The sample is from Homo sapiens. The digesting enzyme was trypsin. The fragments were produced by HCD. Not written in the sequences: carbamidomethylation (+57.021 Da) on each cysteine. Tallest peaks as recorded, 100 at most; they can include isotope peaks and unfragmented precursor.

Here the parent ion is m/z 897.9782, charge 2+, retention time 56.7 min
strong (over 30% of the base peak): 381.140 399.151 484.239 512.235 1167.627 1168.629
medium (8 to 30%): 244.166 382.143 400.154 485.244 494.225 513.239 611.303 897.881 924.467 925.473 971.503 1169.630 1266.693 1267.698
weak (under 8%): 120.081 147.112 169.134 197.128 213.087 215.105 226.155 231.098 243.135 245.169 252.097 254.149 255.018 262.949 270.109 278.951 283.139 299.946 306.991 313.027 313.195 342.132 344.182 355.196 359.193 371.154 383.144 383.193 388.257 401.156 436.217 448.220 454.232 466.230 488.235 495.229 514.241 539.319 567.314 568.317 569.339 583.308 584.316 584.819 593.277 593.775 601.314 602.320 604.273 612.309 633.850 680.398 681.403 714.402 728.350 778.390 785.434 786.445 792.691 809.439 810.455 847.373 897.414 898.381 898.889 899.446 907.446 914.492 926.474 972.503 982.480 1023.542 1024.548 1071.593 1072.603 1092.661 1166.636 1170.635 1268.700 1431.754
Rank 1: QGTEIVPVGEALLEN[Deamidated]PK
Probability correct: 99%
Formula: C79H131N19O28
Explained intensity: 67%
Backbone bonds with an ion: 10 of 16
Measured neutral mass: 1793.942 Da
Labelled peaks:
  1167.627 y11+
  1168.629 y11+ iso1
  512.235 b5-NH3+
  399.151 b4-NH3+
  1169.630 y11+ iso2
  513.239 b5-NH3+ iso1
  400.154 b4-NH3+ iso1
  244.166 y2+
  611.303 b6-NH3+
  1266.693 y12+
  971.503 y9+
  1267.698 y12+ iso1
  972.503 y9+ iso1
  584.819 y11++ iso1
  567.314 int(PVGEAL)
  612.309 b6-NH3+ iso1
  584.316 y11++
  344.182 int(TEI)
  1268.700 y12+ iso2
  270.109 b3-NH3+
  231.098 int(TE)
  514.241 b5-NH3+ iso2
  454.232 int(PVGEA)
  1170.635 y11+ iso3
  383.193 int(PVGE)
  633.850 y12++
  401.156 b4-NH3+ iso2
  583.308 y5-H2O+
  254.149 int(PVG)
  197.128 int(VP)
  601.314 y5+
  488.235 y4+
  169.134 int(VP-CO)
  714.402 y6+
  213.087 int(N[Deamidated]P)
  785.434 y7+
  342.132 int(EN[Deamidated]P)
  245.169 y2+ iso1
  568.317 int(PVGEAL) iso1
  243.135 int(EI)
  359.193 y3+
  226.155 y2-H2O+
  147.112 y1+